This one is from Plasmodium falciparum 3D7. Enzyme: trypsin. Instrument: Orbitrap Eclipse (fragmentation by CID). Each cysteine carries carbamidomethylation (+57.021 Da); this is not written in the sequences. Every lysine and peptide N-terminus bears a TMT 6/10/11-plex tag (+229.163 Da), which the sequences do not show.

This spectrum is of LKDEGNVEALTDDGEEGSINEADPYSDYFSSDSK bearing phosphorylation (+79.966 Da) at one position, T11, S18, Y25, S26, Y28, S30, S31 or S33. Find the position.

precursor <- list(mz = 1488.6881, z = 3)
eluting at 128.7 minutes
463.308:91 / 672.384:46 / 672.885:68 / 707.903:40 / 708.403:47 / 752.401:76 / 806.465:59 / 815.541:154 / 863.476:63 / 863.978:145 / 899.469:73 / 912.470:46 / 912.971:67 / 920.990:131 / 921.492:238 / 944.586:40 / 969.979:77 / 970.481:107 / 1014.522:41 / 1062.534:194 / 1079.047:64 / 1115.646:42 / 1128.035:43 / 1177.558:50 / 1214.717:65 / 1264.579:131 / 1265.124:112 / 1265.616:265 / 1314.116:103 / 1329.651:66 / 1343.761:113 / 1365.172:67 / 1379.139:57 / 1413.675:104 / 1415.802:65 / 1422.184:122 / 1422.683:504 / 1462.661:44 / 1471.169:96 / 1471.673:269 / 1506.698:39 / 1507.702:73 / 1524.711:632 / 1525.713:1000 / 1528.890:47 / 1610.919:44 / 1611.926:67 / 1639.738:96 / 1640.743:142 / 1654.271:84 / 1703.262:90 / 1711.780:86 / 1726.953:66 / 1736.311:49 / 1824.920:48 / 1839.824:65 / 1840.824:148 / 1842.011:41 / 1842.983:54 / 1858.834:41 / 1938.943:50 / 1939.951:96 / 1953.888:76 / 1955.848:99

It is T11, and not S18, that fits b12²⁺ at 912.470, b13²⁺ at 969.979 and b13 at 1938.943. The modification must be on T11, not on Y25, to fit b13²⁺ at 969.979, y11 at 1524.711 and y12 at 1639.738. Localization to T11 is in line with b13²⁺ at 969.979, y11 at 1524.711 and y12 at 1639.738; localization to S26 is not. The site of modification is T11; the peptide is LKDEGNVEALT(+79.97)DDGEEGSINEADPYSDYFSSDSK.

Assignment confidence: near certain
Identified fragments: 1525.713 y11 M+1; 1524.711 y11; 921.492 b13-H3PO4²⁺ M+1; 1062.534 y7; 815.541 b3; 1640.743 y12 M+1; 920.990 b13-H3PO4²⁺; 1343.761 b8; 970.481 b13²⁺ M+1; 1939.951 b13 M+1; 1639.738 y12; 463.308 y2; 969.979 b13²⁺; 752.401 y5; 899.469 y6; 672.885 b8²⁺ M+1; 1611.926 b11-H3PO4 M+1; 912.971 b12²⁺ M+1; 1214.717 b7; 1839.824 y14; 863.476 b12-H3PO4²⁺; 1177.558 y8; 1938.943 b13; 708.403 b9²⁺ M+1; 912.470 b12²⁺; 672.384 b8²⁺; 1610.919 b11-H3PO4; 1115.646 b6; 707.903 b9²⁺; 944.586 b4; 1506.698 y11-H2O